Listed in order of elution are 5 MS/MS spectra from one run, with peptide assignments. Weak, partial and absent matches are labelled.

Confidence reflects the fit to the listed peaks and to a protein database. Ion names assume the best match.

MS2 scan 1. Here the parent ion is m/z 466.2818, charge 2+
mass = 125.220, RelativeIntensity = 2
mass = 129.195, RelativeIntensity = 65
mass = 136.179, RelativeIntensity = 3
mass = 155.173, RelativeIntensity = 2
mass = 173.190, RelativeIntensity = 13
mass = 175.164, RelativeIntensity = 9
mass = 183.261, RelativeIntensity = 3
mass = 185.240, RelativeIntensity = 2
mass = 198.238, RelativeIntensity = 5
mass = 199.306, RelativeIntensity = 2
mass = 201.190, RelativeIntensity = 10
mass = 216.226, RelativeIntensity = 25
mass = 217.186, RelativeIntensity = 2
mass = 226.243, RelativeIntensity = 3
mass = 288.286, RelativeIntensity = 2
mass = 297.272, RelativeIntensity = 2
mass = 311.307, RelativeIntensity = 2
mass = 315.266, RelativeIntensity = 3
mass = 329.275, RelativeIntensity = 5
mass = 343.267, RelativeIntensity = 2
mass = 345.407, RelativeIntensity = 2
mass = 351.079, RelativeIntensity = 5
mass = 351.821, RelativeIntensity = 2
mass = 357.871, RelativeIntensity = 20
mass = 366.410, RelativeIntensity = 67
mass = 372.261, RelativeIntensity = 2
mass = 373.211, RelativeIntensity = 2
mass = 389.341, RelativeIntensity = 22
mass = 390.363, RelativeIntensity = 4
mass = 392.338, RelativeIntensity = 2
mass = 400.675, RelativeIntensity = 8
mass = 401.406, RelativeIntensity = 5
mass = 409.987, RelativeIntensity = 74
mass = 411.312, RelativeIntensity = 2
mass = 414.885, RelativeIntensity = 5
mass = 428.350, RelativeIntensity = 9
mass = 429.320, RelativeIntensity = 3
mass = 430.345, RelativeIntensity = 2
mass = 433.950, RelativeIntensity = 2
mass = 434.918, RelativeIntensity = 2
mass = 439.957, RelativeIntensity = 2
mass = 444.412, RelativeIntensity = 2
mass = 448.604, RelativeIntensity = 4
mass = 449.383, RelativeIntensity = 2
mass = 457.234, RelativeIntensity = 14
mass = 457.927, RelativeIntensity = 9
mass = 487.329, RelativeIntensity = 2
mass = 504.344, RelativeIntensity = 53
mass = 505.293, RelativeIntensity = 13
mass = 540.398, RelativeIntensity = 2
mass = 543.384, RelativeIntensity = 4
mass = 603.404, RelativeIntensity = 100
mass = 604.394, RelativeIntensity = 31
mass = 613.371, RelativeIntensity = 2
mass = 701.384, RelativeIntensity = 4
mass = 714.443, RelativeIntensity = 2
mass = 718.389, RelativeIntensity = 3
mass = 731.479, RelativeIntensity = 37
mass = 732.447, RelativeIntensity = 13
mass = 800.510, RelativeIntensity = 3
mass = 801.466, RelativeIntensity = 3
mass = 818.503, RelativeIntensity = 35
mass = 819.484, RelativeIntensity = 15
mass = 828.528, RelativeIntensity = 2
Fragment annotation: none made
Top hit: LSKVDTLR [possible, 60%] or another sequence or form [possible, 40%]

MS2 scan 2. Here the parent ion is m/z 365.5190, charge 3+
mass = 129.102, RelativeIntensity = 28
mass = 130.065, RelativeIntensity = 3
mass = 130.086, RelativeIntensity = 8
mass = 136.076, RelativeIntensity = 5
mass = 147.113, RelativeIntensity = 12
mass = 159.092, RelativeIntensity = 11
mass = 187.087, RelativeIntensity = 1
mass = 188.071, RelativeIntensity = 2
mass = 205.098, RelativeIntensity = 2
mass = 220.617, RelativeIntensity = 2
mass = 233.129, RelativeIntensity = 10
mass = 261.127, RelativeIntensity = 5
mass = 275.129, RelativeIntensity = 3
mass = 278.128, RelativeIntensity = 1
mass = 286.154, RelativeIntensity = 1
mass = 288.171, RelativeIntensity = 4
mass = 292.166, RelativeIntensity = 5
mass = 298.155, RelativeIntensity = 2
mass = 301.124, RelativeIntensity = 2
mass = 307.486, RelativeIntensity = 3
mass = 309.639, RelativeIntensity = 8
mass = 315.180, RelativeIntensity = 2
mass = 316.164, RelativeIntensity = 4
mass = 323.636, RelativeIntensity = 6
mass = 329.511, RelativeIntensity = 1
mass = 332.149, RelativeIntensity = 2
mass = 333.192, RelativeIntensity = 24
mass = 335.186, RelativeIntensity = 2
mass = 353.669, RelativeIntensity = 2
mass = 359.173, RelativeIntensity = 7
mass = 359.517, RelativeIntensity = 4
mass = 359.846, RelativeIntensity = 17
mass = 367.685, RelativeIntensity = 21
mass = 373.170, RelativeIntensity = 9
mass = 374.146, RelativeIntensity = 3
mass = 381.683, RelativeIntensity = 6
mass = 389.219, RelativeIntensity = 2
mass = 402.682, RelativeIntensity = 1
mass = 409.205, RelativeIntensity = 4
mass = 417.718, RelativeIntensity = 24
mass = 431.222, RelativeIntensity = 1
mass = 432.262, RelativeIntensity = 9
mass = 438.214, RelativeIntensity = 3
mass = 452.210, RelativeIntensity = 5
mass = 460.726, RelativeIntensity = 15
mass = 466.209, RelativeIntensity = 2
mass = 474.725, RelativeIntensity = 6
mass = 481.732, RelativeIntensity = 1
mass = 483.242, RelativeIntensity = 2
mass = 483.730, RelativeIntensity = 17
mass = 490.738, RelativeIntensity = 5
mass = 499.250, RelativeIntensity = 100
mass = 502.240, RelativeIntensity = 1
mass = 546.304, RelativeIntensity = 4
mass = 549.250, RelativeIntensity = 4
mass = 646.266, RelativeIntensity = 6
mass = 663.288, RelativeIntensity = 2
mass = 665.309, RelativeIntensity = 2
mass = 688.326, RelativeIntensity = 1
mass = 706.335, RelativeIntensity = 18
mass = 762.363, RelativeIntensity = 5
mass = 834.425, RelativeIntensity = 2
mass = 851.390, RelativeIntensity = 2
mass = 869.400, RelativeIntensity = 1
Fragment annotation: 147.113 is y1 | 333.192 is y2 | 432.262 is y3 | 546.304 is y4 | 706.335 is y5 | 353.669 is y5^2 | 834.425 is y6 | 417.718 is y6^2 | 499.250 is y7^2 | 261.127 is b2 | 389.219 is b3 | 549.250 is b4 | 275.129 is b4^2 | 663.288 is b5 | 332.149 is b5^2 | 762.363 is b6 | 381.683 is b6^2 | 474.725 is b7^2 | 129.102 is y1-H2O | 130.086 is y1-NH3 | 315.180 is y2-H2O | 316.164 is y2-NH3 | 409.205 is y6-NH3^2 | 490.738 is y7-NH3^2 | 646.266 is b5-NH3 | 323.636 is b5-NH3^2 | 373.170 is b6-NH3^2 | 466.209 is b7-NH3^2 | 233.129 is a2 | 359.517 is p-H2O^3 | 359.846 is p-NH3^3 | 286.154 is int VW | 292.166 is int YK | 136.076 is imm. Y | 159.092 is imm. W
Top hit: PYKC(+57.02)NVWK [confident, 99%]
Chemical formula: C51H75N13O12S
Monoisotopic mass: 1093.5379 Da
Matched intensity: 75%
Cleavages seen: 7 of 7

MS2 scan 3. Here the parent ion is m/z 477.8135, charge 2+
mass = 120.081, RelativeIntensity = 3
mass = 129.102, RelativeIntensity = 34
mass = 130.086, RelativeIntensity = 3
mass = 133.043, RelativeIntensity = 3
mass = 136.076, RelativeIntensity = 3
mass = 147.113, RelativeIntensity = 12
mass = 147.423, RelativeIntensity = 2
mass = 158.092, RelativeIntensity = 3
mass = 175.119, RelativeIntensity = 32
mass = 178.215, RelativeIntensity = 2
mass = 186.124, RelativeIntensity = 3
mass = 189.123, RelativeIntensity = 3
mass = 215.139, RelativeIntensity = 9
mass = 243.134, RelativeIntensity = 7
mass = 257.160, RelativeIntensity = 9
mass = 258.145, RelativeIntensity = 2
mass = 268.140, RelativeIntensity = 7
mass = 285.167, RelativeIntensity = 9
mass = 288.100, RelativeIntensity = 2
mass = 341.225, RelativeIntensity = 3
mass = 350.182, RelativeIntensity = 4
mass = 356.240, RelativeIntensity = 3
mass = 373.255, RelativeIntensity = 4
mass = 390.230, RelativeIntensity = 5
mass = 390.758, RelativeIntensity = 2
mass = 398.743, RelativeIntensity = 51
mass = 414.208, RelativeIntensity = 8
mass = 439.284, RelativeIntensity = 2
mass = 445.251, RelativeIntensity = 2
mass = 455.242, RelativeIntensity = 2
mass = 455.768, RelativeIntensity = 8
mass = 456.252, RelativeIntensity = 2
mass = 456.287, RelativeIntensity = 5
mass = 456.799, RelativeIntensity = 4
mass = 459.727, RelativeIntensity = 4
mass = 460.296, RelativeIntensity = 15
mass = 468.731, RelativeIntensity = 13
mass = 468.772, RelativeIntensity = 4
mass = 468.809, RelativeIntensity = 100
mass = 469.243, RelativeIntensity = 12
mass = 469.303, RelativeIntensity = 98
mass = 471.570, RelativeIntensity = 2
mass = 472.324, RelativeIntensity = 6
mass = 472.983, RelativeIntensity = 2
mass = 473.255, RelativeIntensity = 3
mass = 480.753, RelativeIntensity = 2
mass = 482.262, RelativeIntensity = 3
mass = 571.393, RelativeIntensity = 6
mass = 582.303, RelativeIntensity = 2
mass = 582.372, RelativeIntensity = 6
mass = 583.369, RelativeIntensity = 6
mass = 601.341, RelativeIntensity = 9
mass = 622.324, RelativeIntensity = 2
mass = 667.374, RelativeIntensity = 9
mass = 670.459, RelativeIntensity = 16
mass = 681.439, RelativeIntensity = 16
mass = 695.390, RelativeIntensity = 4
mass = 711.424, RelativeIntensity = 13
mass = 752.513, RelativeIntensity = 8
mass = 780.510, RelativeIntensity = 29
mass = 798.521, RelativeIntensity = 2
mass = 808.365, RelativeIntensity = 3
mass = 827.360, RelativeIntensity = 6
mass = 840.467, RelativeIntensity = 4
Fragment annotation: 175.119 is y1 | 373.255 is y3 | 472.324 is y4 | 571.393 is y5 | 670.459 is y6 | 285.167 is b2 | 582.372 is b5 | 681.439 is b6 | 341.225 is b6^2 | 780.510 is b7 | 390.758 is b7^2 | 158.092 is y1-NH3 | 257.160 is y2-NH3 | 268.140 is b2-NH3 | 356.240 is a3 | 752.513 is a7 | 468.809 is p-H2O^2 | 469.303 is p-NH3^2
Top hit: QRVVVVVR [confident, 99%]
Chemical formula: C42H79N15O10
Monoisotopic mass: 953.6134 Da
Matched intensity: 54%
Cleavages seen: 6 of 7

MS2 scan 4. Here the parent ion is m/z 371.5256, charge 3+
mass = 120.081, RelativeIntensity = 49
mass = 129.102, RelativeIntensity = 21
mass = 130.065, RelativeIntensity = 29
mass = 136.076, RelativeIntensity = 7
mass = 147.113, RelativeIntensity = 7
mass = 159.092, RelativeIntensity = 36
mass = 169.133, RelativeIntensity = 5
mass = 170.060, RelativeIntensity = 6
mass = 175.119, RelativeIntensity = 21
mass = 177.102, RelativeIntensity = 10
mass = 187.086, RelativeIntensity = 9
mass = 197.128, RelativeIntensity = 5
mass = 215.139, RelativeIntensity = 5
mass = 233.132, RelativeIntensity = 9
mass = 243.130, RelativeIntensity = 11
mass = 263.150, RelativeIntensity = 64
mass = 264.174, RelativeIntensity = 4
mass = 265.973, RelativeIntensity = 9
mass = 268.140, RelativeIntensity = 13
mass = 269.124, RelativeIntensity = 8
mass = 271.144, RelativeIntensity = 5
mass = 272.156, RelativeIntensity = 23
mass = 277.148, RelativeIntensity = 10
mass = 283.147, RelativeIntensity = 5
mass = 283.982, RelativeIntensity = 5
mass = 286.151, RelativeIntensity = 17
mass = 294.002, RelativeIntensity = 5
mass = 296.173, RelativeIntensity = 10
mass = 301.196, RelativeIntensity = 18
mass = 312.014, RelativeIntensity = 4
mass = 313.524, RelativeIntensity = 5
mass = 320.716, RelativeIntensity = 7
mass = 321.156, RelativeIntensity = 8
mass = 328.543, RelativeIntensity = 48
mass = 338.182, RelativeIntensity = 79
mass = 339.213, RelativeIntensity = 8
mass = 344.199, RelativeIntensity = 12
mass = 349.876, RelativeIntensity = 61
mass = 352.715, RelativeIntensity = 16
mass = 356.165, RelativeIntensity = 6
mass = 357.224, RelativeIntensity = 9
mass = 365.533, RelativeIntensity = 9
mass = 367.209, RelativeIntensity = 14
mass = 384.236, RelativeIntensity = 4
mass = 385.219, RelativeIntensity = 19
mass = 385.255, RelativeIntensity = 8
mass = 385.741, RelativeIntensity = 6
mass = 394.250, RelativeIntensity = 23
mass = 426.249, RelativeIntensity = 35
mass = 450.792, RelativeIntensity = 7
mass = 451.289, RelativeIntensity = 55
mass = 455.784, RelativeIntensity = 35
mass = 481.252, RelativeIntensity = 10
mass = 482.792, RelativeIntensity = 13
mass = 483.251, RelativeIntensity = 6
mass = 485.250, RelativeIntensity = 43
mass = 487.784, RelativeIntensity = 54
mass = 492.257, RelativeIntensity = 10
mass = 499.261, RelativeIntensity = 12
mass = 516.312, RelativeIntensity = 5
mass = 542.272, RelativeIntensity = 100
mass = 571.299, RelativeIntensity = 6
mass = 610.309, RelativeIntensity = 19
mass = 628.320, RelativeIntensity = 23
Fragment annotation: 175.119 is y1 | 338.182 is y2 | 485.250 is y3 | 243.130 is y3^2 | 542.272 is y4 | 286.151 is b2 | 385.219 is b3 | 571.299 is b4 | 628.320 is b5 | 321.156 is y2-NH3 | 356.165 is y5-NH3^2 | 268.140 is b2-H2O | 269.124 is b2-NH3 | 367.209 is b3-H2O | 277.148 is b4-H2O^2 | 610.309 is b5-H2O | 357.224 is a3 | 120.081 is imm. F | 136.076 is imm. Y | 159.092 is imm. W
Top hit: ERVWGFYR [confident, 99%]
Chemical formula: C53H73N15O12
Monoisotopic mass: 1111.5563 Da
Matched intensity: 41%
Cleavages seen: 6 of 7

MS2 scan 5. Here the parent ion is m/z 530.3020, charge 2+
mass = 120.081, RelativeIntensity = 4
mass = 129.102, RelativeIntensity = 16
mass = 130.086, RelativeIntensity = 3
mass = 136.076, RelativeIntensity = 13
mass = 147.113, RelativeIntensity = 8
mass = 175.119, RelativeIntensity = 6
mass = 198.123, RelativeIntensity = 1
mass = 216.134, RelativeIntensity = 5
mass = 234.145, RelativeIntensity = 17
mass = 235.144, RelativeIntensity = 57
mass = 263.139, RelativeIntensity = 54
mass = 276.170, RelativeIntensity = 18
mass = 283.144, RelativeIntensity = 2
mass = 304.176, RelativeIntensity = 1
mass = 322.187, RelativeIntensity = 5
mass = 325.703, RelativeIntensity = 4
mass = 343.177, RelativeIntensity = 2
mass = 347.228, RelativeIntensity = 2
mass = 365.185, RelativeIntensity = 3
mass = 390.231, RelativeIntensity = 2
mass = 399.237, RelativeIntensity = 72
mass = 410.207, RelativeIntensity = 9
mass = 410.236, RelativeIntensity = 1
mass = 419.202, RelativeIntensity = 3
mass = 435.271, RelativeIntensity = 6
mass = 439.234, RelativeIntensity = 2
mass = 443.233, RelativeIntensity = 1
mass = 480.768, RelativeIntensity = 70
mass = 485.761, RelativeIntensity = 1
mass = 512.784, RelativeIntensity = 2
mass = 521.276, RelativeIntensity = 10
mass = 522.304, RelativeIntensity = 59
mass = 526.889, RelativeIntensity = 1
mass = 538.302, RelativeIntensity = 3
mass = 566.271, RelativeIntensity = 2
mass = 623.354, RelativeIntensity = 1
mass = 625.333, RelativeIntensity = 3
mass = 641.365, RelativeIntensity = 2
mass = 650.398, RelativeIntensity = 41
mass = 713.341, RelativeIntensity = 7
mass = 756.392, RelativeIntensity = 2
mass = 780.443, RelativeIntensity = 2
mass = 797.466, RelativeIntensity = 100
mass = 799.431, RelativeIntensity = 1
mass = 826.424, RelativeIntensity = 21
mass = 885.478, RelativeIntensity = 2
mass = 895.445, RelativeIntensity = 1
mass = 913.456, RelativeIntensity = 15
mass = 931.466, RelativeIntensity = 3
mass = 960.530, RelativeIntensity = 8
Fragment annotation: 175.119 is y1 | 322.187 is y2 | 435.271 is y3 | 522.304 is y4 | 650.398 is y5 | 325.703 is y5^2 | 797.466 is y6 | 399.237 is y6^2 | 960.530 is y7 | 480.768 is y7^2 | 263.139 is b2 | 410.207 is b3 | 538.302 is b4 | 625.333 is b5 | 885.478 is b7 | 304.176 is y2-H2O | 780.443 is y6-NH3 | 390.231 is y6-H2O^2 | 521.276 is b4-NH3 | 235.144 is a2 | 198.123 is int KS-H2O | 216.134 is int KS | 276.170 is int FK | 439.234 is int YFK | 120.081 is imm. F | 136.076 is imm. Y
Top hit: VYFKSLFR [confident, 99%]
Chemical formula: C53H78N12O11
Monoisotopic mass: 1058.5913 Da
Matched intensity: 83%
Cleavages seen: 7 of 7

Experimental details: Experimental condition: run type: standard. Peptides were fragmented with HCD. Material: synthetic peptides.